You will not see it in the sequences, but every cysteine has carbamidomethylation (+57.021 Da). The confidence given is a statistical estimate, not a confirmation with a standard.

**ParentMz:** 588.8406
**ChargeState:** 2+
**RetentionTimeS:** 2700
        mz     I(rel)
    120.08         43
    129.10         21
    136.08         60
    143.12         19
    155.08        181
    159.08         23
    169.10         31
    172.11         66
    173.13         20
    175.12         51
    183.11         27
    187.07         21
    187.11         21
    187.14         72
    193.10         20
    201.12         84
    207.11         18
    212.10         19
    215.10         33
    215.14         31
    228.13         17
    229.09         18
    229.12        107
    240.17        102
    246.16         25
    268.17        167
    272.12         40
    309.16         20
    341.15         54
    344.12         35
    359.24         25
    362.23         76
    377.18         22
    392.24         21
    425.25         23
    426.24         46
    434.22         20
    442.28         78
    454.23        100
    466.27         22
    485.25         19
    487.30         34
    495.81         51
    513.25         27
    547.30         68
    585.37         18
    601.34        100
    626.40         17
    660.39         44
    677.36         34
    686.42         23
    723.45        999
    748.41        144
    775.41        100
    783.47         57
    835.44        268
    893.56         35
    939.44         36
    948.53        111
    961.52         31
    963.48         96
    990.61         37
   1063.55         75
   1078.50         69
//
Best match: GEPGIPAIPGIR (confident)
Modified residues: none | Monoisotopic mass: 1175.6663 Da | Error: +0.3 ppm | Cleavages seen: 7 of 11 | Neutral mass: 1175.667 Da
Assignments: 159.08 [a2], 175.12 [y1], 187.07 [b2], 268.17 [internal PGI], 341.15 [b4], 362.23 [y7++], 425.25 [y4-NH3], 426.24 [a5], 442.28 [y4], 454.23 [b5], 487.30 [y10-NH3++], 495.81 [y10++], 626.40 [y6], 723.45 [y7], 893.56 [y9], 990.61 [y10]

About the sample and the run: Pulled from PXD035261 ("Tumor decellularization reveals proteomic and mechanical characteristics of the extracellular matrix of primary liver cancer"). Organism: Homo sapiens. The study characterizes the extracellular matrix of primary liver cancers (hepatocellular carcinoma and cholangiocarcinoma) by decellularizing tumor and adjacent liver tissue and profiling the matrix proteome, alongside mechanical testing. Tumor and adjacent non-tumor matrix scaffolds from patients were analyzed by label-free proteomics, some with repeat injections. The protease used was trypsin. The instrument in this experiment was Orbitrap Fusion Lumos; ions were fragmented by HCD.